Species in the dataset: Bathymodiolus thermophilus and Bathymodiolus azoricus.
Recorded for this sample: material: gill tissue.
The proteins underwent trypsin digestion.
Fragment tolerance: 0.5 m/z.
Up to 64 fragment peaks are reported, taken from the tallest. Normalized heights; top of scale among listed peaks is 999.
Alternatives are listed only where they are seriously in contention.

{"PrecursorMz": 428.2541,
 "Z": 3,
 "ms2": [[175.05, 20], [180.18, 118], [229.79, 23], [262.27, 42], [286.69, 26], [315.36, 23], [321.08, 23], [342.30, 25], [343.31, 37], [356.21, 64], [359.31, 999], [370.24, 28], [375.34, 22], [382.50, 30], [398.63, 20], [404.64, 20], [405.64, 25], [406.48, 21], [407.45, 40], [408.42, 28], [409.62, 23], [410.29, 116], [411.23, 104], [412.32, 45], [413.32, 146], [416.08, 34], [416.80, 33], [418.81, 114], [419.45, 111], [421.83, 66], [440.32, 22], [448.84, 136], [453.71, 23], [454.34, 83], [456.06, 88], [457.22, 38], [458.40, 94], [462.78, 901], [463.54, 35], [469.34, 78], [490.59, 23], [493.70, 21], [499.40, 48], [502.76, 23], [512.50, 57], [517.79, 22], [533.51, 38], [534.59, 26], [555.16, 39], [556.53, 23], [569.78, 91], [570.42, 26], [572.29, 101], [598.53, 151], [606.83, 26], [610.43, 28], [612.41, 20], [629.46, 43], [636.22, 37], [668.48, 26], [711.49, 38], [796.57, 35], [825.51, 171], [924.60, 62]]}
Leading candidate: KLQVELNVPSR 99%
Mods: none
Calculated mass: 1281.7405 Da
Precursor error: -0.0 ppm
Intensity explained: 59%
Bond coverage: 7 of 10
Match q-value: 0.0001
Neutral mass: 1281.740 Da
Residues whose order the peaks leave open: K1-Q3, S10-R11
Fragment annotation: 262.27 = y(2) | 359.31 = y(3) | 180.18 = y(3)^2 | 458.40 = y(4) | 572.29 = y(5) | 286.69 = y(5)^2 | 343.31 = y(6)^2 | 370.24 = b(3) | 469.34 = b(4) | 598.53 = b(5) | 711.49 = b(6) | 825.51 = b(7) | 413.32 = b(7)^2 | 924.60 = b(8) | 462.78 = b(8)^2 | 440.32 = y(4)-H2O